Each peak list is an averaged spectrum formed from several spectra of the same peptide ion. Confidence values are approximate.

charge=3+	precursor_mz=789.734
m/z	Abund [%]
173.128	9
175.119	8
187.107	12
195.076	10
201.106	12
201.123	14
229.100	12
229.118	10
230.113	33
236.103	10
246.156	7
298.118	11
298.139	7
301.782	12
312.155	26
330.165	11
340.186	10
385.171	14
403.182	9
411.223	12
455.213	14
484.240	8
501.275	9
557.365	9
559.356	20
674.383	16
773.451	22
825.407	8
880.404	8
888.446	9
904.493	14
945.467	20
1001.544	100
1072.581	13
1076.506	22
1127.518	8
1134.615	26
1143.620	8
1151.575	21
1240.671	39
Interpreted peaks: 175.119 is y1 +R | 246.156 is y2 +A | 559.356 is y5 +SLI | 674.383 is y6 +D | 773.451 is y7 +V | 904.493 is y8 +M | 1001.544 is y9 +P | 501.275 is y9(2+) | 1072.581 is y10 +A | 1143.620 is y11 +A | 1240.671 is y12 +P | 230.113 is b2 +TQ | 1127.518 is b11 | 173.128 is internal SL-CO | 201.106 is internal PM-CO | 201.123 is internal SL | 229.100 is internal PM | 340.186 is internal PLE | 455.213 is internal PLED
Match: TQPLEDTPSSAPAAPMVDSLIAR
Match probability: 99%
Mods: none
Monoisotopic mass: 2366.1788 Da
Cleavages seen: 11 of 22
Stretches of unproven order: T1-Q2, P3-A11, S19-I21

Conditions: The material is from Escherichia coli. Fragmentation mode: HCD.